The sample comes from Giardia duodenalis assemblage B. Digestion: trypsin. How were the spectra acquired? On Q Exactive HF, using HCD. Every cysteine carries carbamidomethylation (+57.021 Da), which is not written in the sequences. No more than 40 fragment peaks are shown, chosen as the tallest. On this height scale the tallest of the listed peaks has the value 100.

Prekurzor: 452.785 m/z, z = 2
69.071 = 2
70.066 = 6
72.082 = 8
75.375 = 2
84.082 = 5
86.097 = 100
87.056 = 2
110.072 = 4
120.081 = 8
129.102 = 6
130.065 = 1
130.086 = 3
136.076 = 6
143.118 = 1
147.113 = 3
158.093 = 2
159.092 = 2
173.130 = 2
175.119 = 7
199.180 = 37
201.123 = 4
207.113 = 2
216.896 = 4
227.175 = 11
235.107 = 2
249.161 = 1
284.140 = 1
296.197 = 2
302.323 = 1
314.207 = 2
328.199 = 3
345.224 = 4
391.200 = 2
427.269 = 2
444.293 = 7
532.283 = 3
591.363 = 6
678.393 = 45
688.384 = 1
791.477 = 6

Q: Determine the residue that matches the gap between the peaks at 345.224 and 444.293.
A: A difference of 99.069 is observed; it matches valine (V), residue mass 99.068.

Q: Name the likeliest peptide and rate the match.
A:
1. ILSFVGIR: 0.99

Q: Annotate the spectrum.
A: y1 at 175.119, y3 at 345.224, y4 at 444.293, y5 at 591.363, y6 at 678.393, y7 at 791.477, b2 at 227.175, b3 at 314.207, y1-NH3 at 158.093, y3-NH3 at 328.199, y4-NH3 at 427.269, b3-H2O at 296.197, a2 at 199.180, int LS-CO at 173.130, int LS at 201.123, int SF-CO at 207.113, int SF at 235.107, int SFVG at 391.200, imm(V) at 72.082, imm(L/I) at 86.097, imm(F) at 120.081

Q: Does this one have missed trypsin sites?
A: Count: 0.

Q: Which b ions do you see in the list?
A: b2 and b3.